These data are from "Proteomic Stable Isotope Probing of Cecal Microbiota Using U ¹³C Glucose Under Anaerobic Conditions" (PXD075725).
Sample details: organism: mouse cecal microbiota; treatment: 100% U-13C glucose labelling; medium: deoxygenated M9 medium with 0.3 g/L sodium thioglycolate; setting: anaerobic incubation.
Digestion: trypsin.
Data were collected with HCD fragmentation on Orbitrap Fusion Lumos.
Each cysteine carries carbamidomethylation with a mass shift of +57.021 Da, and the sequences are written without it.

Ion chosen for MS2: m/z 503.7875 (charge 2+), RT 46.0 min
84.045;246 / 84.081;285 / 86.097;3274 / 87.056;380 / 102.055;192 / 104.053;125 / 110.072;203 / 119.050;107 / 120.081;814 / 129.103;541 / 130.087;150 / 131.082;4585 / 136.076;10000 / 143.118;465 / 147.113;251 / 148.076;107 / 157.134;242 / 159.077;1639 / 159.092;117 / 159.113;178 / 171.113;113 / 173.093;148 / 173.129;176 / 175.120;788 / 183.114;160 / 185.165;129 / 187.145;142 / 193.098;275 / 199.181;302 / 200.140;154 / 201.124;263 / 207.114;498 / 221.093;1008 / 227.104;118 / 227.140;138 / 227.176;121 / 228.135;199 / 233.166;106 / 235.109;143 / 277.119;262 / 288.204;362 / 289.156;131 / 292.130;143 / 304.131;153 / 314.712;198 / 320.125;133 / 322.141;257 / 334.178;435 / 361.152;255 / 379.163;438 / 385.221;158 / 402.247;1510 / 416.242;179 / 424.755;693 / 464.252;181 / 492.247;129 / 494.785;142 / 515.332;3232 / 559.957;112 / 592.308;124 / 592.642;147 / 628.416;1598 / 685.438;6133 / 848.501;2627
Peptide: SAYGLLNLR [0.99]
Elemental formula: C45H75N13O13 | Error: -0.3 ppm | Explained intensity: 88% | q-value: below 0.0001 | Measured neutral mass: 1005.560 Da
Fragment ions: imm(L/I) at 86.097, imm(N) at 87.056, a2 at 131.082, imm(Y) at 136.076, int(GL-CO) at 143.118, b2 at 159.077, int(GL) at 171.113, y1 at 175.120, int(YG-CO) at 193.098, int(LL-CO) at 199.181, int(LN-CO) at 200.140, int(AY-CO) at 207.114, int(YG) at 221.093, int(LL) at 227.176, int(LN) at 228.135, int(AY) at 235.109, y2 at 288.204, int(AYG) at 292.130, b3-H2O at 304.131, y5++ at 314.712, b3 at 322.141, int(YGL) at 334.178, b4-H2O at 361.152, b4 at 379.163, y3-NH3 at 385.221, y3 at 402.247, y7-NH3++ at 416.242, y7++ at 424.755, a5 at 464.252, b5 at 492.247, precursor-H2O++ at 494.785, y4 at 515.332, y5 at 628.416, y6 at 685.438, y7 at 848.501